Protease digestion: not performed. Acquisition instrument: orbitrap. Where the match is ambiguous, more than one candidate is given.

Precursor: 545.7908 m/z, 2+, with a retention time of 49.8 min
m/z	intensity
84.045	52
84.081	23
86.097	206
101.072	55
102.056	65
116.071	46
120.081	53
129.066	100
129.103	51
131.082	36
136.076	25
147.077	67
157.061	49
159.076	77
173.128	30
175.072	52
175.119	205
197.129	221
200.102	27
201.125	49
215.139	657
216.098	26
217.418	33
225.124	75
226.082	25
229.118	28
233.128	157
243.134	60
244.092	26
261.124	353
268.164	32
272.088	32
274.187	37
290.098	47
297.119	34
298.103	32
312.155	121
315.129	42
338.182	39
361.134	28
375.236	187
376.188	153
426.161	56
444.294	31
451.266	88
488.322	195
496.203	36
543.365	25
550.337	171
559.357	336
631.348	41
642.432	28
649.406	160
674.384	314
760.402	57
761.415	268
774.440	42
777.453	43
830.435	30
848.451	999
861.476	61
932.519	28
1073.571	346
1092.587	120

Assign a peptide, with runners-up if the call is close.
EISSDALTVR
Reliability: 0.99

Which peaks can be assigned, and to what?
848.451 y8 | 215.139 a2 | 559.357 y5 | 674.384 y6 | 761.415 y7 | 86.097 L/I immonium | 175.119 y1 | 488.322 y4 | 375.236 y3 | 312.155 b3-H2O | 225.124 b2-H2O | 147.077 SS-CO internal | 102.056 a1 | 243.134 b2 | 175.072 SS internal | 84.045 E-H2O immonium | 201.125 IS internal | 157.061 SS-H2O internal | 290.098 SSD internal | 274.187 y2 | 272.088 SSD-H2O internal | 830.435 y8-H2O | 173.128 IS-CO internal | 361.134 SSDA internal

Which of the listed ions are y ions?
y1, y2, y3, y4, y5, y6, y7 and y8.